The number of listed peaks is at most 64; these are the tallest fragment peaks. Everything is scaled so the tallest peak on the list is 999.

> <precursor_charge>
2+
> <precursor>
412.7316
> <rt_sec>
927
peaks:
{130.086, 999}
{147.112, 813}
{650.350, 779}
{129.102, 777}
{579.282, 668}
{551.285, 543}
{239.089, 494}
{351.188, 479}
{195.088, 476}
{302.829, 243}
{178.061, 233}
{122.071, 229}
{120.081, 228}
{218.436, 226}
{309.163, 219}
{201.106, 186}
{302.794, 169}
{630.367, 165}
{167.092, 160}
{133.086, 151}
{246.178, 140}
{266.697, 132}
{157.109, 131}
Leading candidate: GHRPMVK (prob. 0.98)
Modifications: none; Calculated monoisotopic mass: 823.4487 Da; Backbone bonds with an ion: 4 of 6; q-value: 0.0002; Protein: Glutamine synthetase (glnA, B4EZI4); Organism: Proteus mirabilis; Order not shown by the fragments: G1-H2, P4-M5
Peak identities:
- 147.11: y1+
- 246.18: y2+
- 630.37: y5+
- 195.09: b2+
- 351.19: b3+
- 579.28: b5+
- 129.10: y1-H2O+
- 130.09: y1-NH3+
- 167.09: a2+
- 551.29: a5+

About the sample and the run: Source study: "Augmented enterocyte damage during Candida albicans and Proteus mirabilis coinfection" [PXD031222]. Species listed for the study: Candida albicans and Proteus mirabilis HI4320. Sample details: strain: HI4320; medium: KBM cell culture medium; treatment: none (unconditioned medium); time: 5 h. The digestion used trypsin. Analysis was carried out on Q Exactive HF.